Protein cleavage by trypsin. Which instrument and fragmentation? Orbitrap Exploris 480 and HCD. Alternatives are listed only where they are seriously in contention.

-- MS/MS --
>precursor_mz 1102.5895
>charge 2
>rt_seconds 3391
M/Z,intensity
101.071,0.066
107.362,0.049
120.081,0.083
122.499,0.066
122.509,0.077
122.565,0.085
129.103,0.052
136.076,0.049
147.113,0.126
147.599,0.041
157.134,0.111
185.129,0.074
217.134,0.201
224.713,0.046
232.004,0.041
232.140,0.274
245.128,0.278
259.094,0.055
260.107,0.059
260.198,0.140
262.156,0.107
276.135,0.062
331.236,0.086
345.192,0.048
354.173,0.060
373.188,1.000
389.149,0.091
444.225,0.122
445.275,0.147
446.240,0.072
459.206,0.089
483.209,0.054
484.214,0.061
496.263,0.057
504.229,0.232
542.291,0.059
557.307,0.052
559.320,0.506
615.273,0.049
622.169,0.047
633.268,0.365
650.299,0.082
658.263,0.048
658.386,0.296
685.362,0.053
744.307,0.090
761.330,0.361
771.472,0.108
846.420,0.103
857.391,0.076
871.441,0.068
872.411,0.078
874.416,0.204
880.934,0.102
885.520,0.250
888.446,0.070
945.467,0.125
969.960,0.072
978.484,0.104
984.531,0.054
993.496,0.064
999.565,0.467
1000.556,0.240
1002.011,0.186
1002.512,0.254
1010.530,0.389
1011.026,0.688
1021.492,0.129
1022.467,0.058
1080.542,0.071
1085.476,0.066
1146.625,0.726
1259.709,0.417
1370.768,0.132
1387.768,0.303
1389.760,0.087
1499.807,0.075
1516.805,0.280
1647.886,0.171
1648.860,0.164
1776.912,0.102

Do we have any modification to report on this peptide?
No reportable modification.

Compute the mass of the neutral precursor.
M = (m/z − 1.00728) × 2 = 2203.164 Da.

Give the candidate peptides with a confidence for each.
AIPFQMEQLFNNLVNNAIK (confidence 90%)

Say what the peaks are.
373.188 internal-PFQ
1146.625 y10
1011.026 y17^2+ isotope
559.320 y5
999.565 y9
1259.709 y11
1010.530 y17^2+
633.268 internal-PFQME
761.330 internal-PFQMEQ
1387.768 y12
658.386 y6
1516.805 y13
245.128 internal-PF
1002.512 y17-NH3^2+ isotope
885.520 y8
504.229 internal-PFQM
217.134 internal-PF-CO
1002.011 y17-NH3^2+
445.275 y4
260.198 y2
1370.768 y12-NH3
147.113 y1
945.467 b8
157.134 a2
771.472 y7
389.149 internal-QME
331.236 y3
120.081 F immonium
1499.807 y13-NH3
185.129 b2
888.446 y15^2+
101.071 Q immonium
276.135 internal-FQ
542.291 y5-NH3
260.107 internal-QM
129.103 y1-H2O
557.307 b5

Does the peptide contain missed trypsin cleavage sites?
Count: 0.

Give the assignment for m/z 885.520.
At m/z 885.520 the ion is y8, which denotes the last 8 residues (NLVNNAIK), charge 1+.

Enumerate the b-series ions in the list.
b2, b5 and b8.